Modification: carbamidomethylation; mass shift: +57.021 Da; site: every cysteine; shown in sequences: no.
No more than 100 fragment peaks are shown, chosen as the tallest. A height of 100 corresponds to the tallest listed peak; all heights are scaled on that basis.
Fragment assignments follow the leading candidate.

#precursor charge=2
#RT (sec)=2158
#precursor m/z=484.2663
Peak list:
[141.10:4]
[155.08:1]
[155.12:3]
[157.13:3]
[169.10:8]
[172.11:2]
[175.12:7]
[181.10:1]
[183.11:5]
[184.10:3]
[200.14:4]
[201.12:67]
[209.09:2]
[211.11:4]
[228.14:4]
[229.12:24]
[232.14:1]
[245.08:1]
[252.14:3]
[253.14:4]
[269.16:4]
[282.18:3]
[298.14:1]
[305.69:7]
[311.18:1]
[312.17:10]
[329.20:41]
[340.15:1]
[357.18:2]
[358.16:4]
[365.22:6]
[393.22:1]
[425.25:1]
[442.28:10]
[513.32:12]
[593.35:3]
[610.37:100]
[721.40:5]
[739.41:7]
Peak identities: y(1) 175.12, y(2) 232.14, y(3) 329.20, y(4) 442.28, y(5) 513.32, y(6) 610.37, y(6)^2+ 305.69, y(7) 739.41, b(2) 229.12, b(3) 358.16, y(3)-H2O 311.18, y(3)-NH3 312.17, y(4)-NH3 425.25, y(6)-NH3 593.35, y(7)-H2O 721.40, b(2)-H2O 211.11, b(3)-H2O 340.15, a(2) 201.12, int. PA-CO 141.10, int. PG 155.08, int. PA 169.10, int. PAL 282.18, int. EPA 298.14
Best candidate: N(deam)LEPALPGR
Certainty: 0.99
Mods: deamidation on N1
Formula: C42H70N12O14
Precursor mass error: +4.8 ppm
Backbone bonds with an ion: 7 of 8
From protein: Mortality factor 4-like protein 2 (MORF4L2, Q15014)

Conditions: Sample from Homo sapiens. Digestion of the proteins employed trypsin. The peptide ions were fragmented by HCD.